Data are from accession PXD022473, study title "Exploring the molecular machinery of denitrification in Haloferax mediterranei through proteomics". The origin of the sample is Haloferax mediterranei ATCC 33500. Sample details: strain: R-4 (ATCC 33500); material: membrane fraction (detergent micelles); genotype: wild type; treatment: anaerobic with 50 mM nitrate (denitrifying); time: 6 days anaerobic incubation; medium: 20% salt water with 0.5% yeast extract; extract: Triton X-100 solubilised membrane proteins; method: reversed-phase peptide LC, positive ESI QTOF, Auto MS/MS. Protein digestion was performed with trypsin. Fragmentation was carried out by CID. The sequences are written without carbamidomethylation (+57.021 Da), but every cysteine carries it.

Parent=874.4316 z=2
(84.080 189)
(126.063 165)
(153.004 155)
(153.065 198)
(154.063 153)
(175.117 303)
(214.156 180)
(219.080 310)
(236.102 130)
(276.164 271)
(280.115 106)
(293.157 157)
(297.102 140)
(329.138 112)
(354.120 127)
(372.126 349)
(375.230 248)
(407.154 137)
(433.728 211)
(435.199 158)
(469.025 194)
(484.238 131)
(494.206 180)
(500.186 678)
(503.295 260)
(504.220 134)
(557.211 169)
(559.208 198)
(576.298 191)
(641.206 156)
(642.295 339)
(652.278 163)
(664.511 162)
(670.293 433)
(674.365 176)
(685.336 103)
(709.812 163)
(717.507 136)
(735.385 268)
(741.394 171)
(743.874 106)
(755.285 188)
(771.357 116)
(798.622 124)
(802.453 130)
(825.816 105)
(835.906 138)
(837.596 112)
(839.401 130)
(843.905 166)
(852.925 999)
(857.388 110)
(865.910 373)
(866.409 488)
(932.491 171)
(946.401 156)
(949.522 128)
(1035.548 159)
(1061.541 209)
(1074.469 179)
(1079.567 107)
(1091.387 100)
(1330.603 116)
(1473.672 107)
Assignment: SM(ox)HQGIEFQK(carb)QVTR
Assignment confidence: fairly confident
Elemental formula: C73H118N24O24S
Precursor error: +0.9 ppm
Intensity explained: 40%
Protein: PHA granule-associated protein PhaP (phaP, I3R9Z2)
Protein positions: 25-38
Observed mass: 1746.849 Da
Stretches of unproven order: S1-H3
Explained peaks:
m/z 175.117: y1
m/z 276.164: y2
m/z 375.230: y3
m/z 503.295: y4
m/z 802.453: y6
m/z 949.522: y7
m/z 372.126: b3
m/z 500.186: b4
m/z 557.211: b5
m/z 670.293: b6
m/z 946.401: b8
m/z 1074.469: b9
m/z 932.491: y7-NH3
m/z 1061.541: y8-NH3
m/z 354.120: b3-H2O
m/z 652.278: b6-H2O
m/z 642.295: a6
m/z 865.910: p-NH3^2
m/z 866.409: p-NH3^2 iso1